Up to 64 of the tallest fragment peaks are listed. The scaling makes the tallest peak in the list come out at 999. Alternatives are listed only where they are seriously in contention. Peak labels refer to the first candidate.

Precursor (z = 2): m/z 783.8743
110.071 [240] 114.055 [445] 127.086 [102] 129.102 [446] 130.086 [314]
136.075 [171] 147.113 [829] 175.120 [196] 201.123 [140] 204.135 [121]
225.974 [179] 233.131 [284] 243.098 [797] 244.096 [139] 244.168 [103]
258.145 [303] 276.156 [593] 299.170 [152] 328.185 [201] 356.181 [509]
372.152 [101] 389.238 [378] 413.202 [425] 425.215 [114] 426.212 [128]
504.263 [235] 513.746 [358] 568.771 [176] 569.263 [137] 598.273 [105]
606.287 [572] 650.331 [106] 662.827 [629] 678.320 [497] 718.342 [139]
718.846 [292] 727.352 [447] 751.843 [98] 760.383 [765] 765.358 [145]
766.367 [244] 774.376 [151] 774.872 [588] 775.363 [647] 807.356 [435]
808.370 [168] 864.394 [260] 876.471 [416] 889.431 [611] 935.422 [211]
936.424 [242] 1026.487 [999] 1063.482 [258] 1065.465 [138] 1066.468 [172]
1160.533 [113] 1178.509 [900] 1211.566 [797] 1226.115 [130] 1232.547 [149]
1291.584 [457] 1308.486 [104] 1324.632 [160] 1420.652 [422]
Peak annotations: imm H = 110.071, b1 = 114.055, y1-18 = 129.102, y1-17 = 130.086, y1 = 147.113, b2 = 243.098, y2-18 = 258.145, y2 = 276.156, LGQ internal = 299.170, a3 = 328.185, b3 = 356.181, GAQD internal = 372.152, y3 = 389.238, b4 = 413.202, y4 = 504.263, y9^2 = 513.746, y10-18^2 = 568.771, y10-17^2 = 569.263, y11^2 = 606.287, y12^2 = 662.827, b6 = 678.320, y13-18^2 = 718.342, y13^2 = 727.352, y7 = 760.383, precursor-18^2 = 774.872, precursor-17^2 = 775.363, b7 = 807.356, b8 = 864.394, y8 = 889.431, b9 = 935.422, b9+i = 936.424, y9 = 1026.487, b10 = 1063.482, b11 = 1178.509, y11 = 1211.566, b12 = 1291.584
Match: (+42.01)-AELGQHEGAQDLEK
Confidence in the match: confident, 99%
Mods: acetylation on the N-terminus; Precursor error: +1.2 ppm; Bonds covered: 13 of 13; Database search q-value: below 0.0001

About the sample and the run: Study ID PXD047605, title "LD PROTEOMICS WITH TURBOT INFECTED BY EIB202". Organism(s): Scophthalmus maximus. Sample details: material: liver lipid droplets; time: 48 hours post-injection; treatment: PBS injection (control). The digesting enzyme was trypsin. Instrument = Q Exactive HF; fragmentation = HCD.